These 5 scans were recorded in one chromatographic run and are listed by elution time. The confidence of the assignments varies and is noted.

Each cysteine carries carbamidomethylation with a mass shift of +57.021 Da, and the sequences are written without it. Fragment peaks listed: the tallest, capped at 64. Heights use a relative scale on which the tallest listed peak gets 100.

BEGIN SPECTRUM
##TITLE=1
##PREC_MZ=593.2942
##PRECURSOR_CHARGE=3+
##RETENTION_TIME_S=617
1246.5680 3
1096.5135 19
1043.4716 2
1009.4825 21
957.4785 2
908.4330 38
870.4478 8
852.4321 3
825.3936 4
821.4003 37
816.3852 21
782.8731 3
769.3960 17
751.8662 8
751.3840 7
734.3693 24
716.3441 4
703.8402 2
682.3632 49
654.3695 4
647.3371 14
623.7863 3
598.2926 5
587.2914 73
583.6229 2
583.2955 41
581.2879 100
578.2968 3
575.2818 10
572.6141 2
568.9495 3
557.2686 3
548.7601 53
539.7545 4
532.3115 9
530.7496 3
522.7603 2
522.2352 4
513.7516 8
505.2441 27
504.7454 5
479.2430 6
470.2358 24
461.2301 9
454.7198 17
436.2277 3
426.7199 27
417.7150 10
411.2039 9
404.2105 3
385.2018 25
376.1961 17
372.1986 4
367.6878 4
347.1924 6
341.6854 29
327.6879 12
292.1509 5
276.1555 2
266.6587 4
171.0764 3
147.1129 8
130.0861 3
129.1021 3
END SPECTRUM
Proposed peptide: GRASPGGVSTSSSDGKAEK
Confidence: very strong
Formula: C70H120N24O30
Theoretical neutral mass: 1776.8602 Da
Bonds covered: 13 of 18
Order taken from the database: G1-R2, A3-S4, P5-G7, G15-K16
Marked peaks: 129.10 y1-H2O | 130.09 y1-NH3 | 147.11 y1 | 266.66 y5++ | 276.16 y2 | 292.15 b7++ | 341.69 b8++ | 347.19 y3 | 367.69 y7++ | 372.20 b4 | 376.20 b9-H2O++ | 385.20 b9++ | 411.20 y8++ | 426.72 b10-H2O++ | 454.72 y9++ | 470.24 b11-H2O++ | 479.24 b11++ | 505.24 y10++ | 513.75 b12-H2O++ | 522.76 b12++ | 532.31 y5 | 539.75 y11-H2O++ | 548.76 y11++ | 557.27 b13-H2O++ | 583.30 b7 | 587.29 prec-H2O+++ | 598.29 y12++ | 623.79 b14++ | 647.34 y6 | 654.37 a8 | 682.36 b8 | 703.84 y15++ | 716.34 b16++ | 734.37 y7 | 751.38 b9-H2O | 751.87 b17++ | 769.40 b9 | 782.87 y17++ | 816.39 b18++ | 821.40 y8 | 852.43 b10-H2O | 870.45 b10 | 908.43 y9 | 957.48 b11 | 1009.48 y10 | 1096.51 y11 | 1246.57 b14

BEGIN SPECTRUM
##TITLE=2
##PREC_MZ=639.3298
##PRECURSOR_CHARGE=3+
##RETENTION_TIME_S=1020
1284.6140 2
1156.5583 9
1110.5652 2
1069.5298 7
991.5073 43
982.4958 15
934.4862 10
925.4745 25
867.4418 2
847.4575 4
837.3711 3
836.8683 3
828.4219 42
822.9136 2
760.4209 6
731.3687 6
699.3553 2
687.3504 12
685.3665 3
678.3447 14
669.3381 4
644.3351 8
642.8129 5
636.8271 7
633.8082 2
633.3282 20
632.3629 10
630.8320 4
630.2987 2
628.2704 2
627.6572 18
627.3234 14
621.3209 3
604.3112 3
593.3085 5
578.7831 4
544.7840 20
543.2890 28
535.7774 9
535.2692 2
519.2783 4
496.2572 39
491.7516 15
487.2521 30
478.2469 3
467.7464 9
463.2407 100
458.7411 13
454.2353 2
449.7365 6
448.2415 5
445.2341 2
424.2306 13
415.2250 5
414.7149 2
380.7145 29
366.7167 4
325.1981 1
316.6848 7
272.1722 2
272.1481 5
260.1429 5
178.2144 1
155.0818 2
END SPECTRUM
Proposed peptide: RGPHALQSSGPPSTPSSPR
Confidence: very strong
Formula: C80H130N28O27
Theoretical neutral mass: 1914.9660 Da
Bonds covered: 12 of 18
Order taken from the database: R1-H4, P15-S17, P18-R19
Marked peaks: 155.08 int(GP) | 260.14 b5++ | 272.15 y5++ | 272.17 y2 | 316.68 b6++ | 380.71 b7++ | 414.71 y8++ | 415.23 b8-H2O++ | 424.23 b8++ | 448.24 b4 | 454.24 y9-H2O++ | 458.74 b9-H2O++ | 463.24 y9++ | 467.75 b9++ | 487.25 b10-H2O++ | 491.75 y10++ | 496.26 b10++ | 519.28 b5 | 535.27 y11++ | 535.78 b11-H2O++ | 543.29 y5 | 544.78 b11++ | 578.78 y12++ | 593.31 b12++ | 632.36 b6 | 633.33 prec-H2O+++ | 633.81 y13-H2O++ | 636.83 b13++ | 642.81 y13++ | 644.34 y6 | 678.34 b14-H2O++ | 687.35 b14++ | 699.36 y14++ | 731.37 y7 | 760.42 b7 | 822.91 b17++ | 828.42 y8 | 847.46 b8 | 925.47 y9 | 934.49 b9 | 982.50 y10 | 991.51 b10 | 1069.53 y11 | 1156.56 y12 | 1284.61 y13

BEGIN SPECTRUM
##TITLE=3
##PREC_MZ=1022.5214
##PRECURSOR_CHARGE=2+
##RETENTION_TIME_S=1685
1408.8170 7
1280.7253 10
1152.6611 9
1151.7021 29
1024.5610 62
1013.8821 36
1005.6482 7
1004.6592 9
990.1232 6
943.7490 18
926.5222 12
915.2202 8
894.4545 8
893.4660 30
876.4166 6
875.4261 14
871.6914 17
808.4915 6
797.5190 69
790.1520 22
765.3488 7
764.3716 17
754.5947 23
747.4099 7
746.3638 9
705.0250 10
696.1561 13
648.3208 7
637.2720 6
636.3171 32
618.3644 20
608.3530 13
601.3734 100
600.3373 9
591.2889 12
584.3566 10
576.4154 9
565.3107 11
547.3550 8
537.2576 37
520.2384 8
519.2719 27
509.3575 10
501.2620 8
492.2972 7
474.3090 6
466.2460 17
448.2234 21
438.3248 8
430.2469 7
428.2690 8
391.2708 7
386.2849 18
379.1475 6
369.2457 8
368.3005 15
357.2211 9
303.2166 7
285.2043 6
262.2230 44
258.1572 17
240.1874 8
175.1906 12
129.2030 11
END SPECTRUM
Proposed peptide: ASGSYAVQEKPEPVPLESR
Confidence: weak
Marked peaks: 764.37 b8

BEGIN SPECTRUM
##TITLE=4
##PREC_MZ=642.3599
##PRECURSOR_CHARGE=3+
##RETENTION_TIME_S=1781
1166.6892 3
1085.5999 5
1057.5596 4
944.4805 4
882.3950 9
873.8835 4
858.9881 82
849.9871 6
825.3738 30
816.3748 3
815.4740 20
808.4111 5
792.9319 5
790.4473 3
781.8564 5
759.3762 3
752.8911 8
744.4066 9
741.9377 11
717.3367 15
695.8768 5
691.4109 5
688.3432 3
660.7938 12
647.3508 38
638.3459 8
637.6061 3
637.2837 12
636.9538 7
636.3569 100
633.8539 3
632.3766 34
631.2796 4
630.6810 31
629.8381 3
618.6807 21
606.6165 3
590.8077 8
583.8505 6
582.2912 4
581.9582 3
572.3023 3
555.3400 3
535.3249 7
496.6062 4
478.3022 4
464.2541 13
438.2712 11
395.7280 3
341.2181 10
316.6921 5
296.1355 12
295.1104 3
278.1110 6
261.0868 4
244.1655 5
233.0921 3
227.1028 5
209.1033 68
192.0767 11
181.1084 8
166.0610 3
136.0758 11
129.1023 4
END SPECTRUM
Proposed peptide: AHSFTSKGPGPLLPPPPPK
Confidence: very strong
Formula: C91H141N23O23
Theoretical neutral mass: 1924.0571 Da
Bonds covered: 15 of 18
Order taken from the database: P9-G10, P11-L12, P18-K19
Marked peaks: 129.10 y1-H2O | 181.11 a2 | 209.10 b2 | 244.17 y2 | 296.14 b3 | 316.69 y6++ | 341.22 y3 | 438.27 y4 | 464.25 int(FTSK) | 478.30 y9++ | 535.32 y5 | 555.34 y11++ | 582.29 b12-NH3++ | 583.85 y12++ | 590.81 b12++ | 618.68 y18+++ | 631.28 b6 | 632.38 y6 | 636.36 prec-H2O+++ | 638.35 b13-H2O++ | 647.35 b13++ | 691.41 y14++ | 695.88 b14++ | 741.94 y15++ | 744.41 b15++ | 759.38 b7 | 792.93 b16++ | 815.47 y16++ | 849.99 y17-H2O++ | 858.99 y17++ | 1166.69 y12

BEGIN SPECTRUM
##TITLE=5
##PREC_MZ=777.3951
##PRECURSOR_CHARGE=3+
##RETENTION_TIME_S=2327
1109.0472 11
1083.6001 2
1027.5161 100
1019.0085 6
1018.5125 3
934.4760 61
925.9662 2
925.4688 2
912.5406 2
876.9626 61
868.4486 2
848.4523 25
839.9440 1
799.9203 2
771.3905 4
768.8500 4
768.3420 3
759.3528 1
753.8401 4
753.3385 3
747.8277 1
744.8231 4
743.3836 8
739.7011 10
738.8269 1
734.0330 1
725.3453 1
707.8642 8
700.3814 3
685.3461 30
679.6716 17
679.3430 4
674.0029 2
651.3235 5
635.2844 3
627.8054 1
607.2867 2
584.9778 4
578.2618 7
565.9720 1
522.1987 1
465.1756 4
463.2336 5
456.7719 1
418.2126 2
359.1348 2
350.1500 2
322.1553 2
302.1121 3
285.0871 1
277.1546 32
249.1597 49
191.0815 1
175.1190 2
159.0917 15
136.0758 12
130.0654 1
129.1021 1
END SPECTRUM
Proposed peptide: IYWDGPLALCNDRPNKLER
Confidence: very strong
Formula: C103H160N30O30S
Theoretical neutral mass: 2329.1637 Da
Bonds covered: 11 of 18
Order taken from the database: C10-D12, R13-E18
Marked peaks: 136.08 immonium Y | 159.09 immonium W | 175.12 y1 | 249.16 a2 | 277.15 b2 | 302.11 int(WD) | 322.16 int(YW-CO) | 350.15 int(YW) | 359.13 int(WDG) | 456.77 y7++ | 463.23 b3 | 465.18 int(YWD) | 522.20 int(YWDG) | 578.26 b4 | 607.29 a5 | 635.28 b5 | 651.32 y10++ | 685.35 y17+++ | 707.86 y11++ | 739.70 y18+++ | 743.38 y12++ | 771.39 prec-H2O+++ | 799.92 y13++ | 839.94 y14-NH3++ | 848.45 y14++ | 868.45 y15-NH3++ | 876.96 y15++ | 912.54 y7 | 925.47 y16-H2O++ | 925.97 y16-NH3++ | 934.48 y16++ | 1018.51 y17-H2O++ | 1019.01 y17-NH3++ | 1027.52 y17++ | 1109.05 y18++

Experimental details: Conditions of this sample: run type: standard. The fragments were produced by HCD. Sample: chemically synthesised peptides.